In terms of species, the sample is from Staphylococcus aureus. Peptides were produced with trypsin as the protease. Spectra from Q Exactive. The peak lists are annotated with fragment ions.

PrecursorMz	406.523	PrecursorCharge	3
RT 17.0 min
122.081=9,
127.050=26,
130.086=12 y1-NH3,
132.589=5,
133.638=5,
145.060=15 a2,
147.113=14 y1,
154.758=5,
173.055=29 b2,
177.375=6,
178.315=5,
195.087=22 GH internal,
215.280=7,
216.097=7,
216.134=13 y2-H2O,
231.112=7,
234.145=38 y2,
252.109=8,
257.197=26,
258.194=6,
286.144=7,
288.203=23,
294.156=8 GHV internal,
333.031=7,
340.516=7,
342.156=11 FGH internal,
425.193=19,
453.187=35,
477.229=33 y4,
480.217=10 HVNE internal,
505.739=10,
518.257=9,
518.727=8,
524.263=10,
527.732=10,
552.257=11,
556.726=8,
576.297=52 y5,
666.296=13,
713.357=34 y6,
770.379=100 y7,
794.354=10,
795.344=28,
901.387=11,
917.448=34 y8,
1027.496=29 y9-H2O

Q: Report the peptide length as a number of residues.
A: Residue count: 11.

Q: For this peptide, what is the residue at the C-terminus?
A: K, that is, lysine.

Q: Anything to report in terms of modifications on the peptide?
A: No, none.

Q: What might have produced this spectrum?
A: GDQFGHVNESK [very strong, 99%]

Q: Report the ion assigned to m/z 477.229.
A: The annotation at m/z 477.229 is y4, which stands for the last 4 residues (NESK), charge 1+.

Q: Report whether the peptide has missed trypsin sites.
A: Count: 0.

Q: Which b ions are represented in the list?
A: b2.

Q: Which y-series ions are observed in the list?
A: y1, y2, y4, y5, y6, y7 and y8.